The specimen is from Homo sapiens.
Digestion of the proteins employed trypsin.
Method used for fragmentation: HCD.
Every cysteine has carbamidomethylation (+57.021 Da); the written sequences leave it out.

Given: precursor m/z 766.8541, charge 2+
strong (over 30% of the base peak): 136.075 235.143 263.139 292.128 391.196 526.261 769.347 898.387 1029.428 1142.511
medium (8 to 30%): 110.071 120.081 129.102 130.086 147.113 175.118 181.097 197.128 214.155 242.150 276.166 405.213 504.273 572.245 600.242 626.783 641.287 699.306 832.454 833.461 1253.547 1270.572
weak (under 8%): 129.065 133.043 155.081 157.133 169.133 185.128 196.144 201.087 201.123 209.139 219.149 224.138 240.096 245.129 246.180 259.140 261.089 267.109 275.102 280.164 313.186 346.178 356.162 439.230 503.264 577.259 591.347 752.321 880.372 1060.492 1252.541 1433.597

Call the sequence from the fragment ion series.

Neutral precursor mass: 1531.694 Da, from m/z 766.8541 at charge 2+.

y ladder as read from the C-terminus, with water plus a proton (19.018) as the base:
y1 175.118: +156.100 = R
y2 276.166: +101.048 = T
y3 439.230: +163.064 = Y
y4 526.261: +87.031 = S
y5 641.287: +115.026 = D
y6 769.347: +128.060 = Q
y7 898.387: +129.040 = E
y8 1029.428: +131.041 = M
y9 1142.511: +113.083 = L/I
y10 1270.572: +128.061 = Q
From: last y ion; to: whole peptide (MH+); difference: 262.13 = maybe V + Y; order not shown

The b ladder begins at 1.007 (a proton) and is read from the N-terminus:
b2 263.139: +262.132 = maybe V + Y; order not shown
b3 391.196: +128.057 = Q

Partial sequence: [262.132 Da]QLMEQDSYTR. L = Leu or Ile.

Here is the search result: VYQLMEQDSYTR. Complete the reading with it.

- VY: calculated 262.132, observed 262.132
The peptide's calculated mass is 1531.698 Da.

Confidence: very high, 99%
Peak identities: 175.118 -> y1, 276.166 -> y2, 439.230 -> y3, 526.261 -> y4, 641.287 -> y5, 769.347 -> y6, 898.387 -> y7, 1029.428 -> y8, 1142.511 -> y9, 1270.572 -> y10, 263.139 -> b2, 391.196 -> b3, 259.140 -> y2-17, 752.321 -> y6-17, 880.372 -> y7-18, 1253.547 -> y10-17, 626.783 -> y10-18(2+), 245.129 -> b2-18, 235.143 -> a2, 214.155 -> int(QL-28), 242.150 -> int(QL), 261.089 -> int(ME), 292.128 -> int(YQ), 405.213 -> int(YQL), 136.075 -> Y immonium